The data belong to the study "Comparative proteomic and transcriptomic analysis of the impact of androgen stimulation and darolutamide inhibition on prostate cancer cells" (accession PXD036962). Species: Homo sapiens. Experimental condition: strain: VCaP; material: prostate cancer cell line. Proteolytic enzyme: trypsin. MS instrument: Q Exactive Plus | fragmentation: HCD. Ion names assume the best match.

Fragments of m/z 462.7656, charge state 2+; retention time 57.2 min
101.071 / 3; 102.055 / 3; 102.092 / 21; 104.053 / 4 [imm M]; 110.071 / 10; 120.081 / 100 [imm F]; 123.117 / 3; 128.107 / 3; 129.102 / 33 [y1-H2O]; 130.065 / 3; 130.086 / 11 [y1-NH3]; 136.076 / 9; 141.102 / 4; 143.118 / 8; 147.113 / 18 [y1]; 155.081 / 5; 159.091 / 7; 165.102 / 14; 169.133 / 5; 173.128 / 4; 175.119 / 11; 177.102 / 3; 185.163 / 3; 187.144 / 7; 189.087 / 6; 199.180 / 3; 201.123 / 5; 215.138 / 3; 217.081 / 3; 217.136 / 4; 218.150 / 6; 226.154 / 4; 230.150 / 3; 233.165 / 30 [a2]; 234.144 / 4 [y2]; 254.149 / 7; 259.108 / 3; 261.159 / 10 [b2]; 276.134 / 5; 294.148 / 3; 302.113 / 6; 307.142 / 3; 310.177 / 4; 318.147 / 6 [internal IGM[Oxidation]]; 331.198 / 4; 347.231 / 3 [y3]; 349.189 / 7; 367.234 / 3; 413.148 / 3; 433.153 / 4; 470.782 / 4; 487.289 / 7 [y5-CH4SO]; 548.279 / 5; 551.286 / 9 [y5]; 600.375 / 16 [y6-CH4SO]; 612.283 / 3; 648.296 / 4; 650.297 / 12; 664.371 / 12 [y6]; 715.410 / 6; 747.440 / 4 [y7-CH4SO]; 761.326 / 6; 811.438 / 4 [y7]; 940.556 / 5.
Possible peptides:
1) LFIGM[Oxidation]ISK: 0.99
Molecular formula: C43H73N9O11S; Monoisotopic mass: 923.5150 Da; Share of listed intensity explained: 51%; Cleavages seen: 6 of 7; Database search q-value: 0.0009; Protein: CUGBP Elav-like family member 1 (CELF1, Q92879); Protein positions: 110-117; Protein's organism: Homo sapiens; Precursor neutral mass: 923.517 Da